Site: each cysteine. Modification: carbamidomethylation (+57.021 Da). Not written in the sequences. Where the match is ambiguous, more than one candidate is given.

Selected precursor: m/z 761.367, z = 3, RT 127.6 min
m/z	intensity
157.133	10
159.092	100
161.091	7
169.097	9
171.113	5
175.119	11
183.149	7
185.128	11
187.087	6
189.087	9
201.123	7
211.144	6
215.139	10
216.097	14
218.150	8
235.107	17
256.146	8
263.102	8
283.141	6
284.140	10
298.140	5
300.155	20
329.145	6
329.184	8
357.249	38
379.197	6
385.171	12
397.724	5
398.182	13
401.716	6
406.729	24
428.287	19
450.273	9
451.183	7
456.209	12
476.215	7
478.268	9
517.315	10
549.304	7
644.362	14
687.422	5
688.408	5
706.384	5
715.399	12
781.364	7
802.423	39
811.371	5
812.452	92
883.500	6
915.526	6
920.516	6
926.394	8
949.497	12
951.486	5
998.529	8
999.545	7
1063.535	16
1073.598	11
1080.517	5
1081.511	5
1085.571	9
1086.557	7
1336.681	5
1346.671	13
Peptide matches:
1) TSFDFGGVDLSASWPATDAPLK (0.99)
PTMs: none; Explained intensity: 56%; Protein: AsmA family protein (SPO0945, Q5LUV7); Position in protein: 167-188; Organism: Ruegeria pomeroyi; Residues the ladder does not order: T1-S2, F3-D4, F5-D9, L10-A12, T17-D18, P20-K22
Matched peaks:
157.133	10	unassigned
159.092	100	imm. W
161.091	7	a2
169.097	9	internal-PA
171.113	5	unassigned
175.119	11	unassigned
183.149	7	internal-PL-CO
185.128	11	unassigned
187.087	6	unassigned
189.087	9	b2
201.123	7	internal-LS
211.144	6	internal-PL
215.139	10	unassigned
216.097	14	unassigned
218.150	8	unassigned
235.107	17	internal-SF
256.146	8	internal-WP-CO
263.102	8	internal-FD
283.141	6	unassigned
284.140	10	internal-WP
298.140	5	unassigned
300.155	20	unassigned
329.145	6	internal-GGVD
329.184	8	unassigned
357.249	38	y3
379.197	6	unassigned
385.171	12	internal-PATD
397.724	5	y8-H2O^2
398.182	13	unassigned
401.716	6	unassigned
406.729	24	y8^2
428.287	19	y4
450.273	9	unassigned
451.183	7	b4
456.209	12	internal-PATDA
476.215	7	unassigned
478.268	9	unassigned
517.315	10	unassigned
549.304	7	unassigned
644.362	14	y6
687.422	5	unassigned
688.408	5	unassigned
706.384	5	unassigned
715.399	12	y7
781.364	7	unassigned
802.423	39	unassigned
811.371	5	unassigned
812.452	92	y8
883.500	6	unassigned
915.526	6	unassigned
920.516	6	unassigned
926.394	8	b9
949.497	12	unassigned
951.486	5	unassigned
998.529	8	y9
999.545	7	unassigned
1063.535	16	unassigned
1073.598	11	unassigned
1080.517	5	unassigned
1081.511	5	unassigned
1085.571	9	y10
1086.557	7	unassigned
1336.681	5	unassigned
1346.671	13	unassigned
Another precursor seems to contribute: LADFGTDLGIWIAK, 2+, precursor 760.41. Ions: 185.128 is b2; 218.150 is y2; 300.155 is b3; 517.315 is y4; 687.422 is y6; 915.526 is y8; 1073.598 is y10

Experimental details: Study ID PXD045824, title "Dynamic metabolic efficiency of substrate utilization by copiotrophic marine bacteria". The study covers Alteromonas macleodii and Ruegeria pomeroyi DSS-3. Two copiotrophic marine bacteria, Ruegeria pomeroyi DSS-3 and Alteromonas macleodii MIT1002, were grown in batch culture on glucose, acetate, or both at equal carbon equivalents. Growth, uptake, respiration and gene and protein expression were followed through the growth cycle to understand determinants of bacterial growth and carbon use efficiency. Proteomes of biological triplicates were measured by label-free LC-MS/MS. Conditions of this sample: strain: DSS-3; material: cells; medium: acetate. Digestion was done with trypsin. The measurements were made on Orbitrap Fusion.